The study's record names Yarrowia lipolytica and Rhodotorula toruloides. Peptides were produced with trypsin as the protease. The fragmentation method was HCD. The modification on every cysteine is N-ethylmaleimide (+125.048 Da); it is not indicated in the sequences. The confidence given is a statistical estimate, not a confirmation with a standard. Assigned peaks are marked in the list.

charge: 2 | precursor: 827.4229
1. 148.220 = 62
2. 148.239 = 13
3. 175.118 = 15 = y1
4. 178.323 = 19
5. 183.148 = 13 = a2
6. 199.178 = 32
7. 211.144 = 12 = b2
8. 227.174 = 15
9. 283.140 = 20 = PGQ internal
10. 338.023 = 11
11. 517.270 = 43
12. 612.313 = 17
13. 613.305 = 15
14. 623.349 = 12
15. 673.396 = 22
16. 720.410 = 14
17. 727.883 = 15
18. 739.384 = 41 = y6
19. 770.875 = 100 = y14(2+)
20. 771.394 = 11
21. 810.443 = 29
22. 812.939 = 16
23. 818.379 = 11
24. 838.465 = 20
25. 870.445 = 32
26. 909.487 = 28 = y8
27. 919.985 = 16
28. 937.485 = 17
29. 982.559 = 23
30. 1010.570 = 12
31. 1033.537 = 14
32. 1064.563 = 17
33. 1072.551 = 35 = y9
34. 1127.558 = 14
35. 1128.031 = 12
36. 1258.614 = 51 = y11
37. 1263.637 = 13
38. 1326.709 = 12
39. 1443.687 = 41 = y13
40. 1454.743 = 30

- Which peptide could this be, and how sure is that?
  LPGQGEYAVGNVFFR
Match probability: 0.99

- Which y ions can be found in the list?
  y1, y6, y8, y9, y11, y13 and y14.

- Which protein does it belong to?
  Glutamate synthase [NADH] (Rt10032_c02g0635, A0A511K8D7, Rhodotorula toruloides), residues 145 to 159 (not unique: other genes encoding it, 2).

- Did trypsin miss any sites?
  Zero.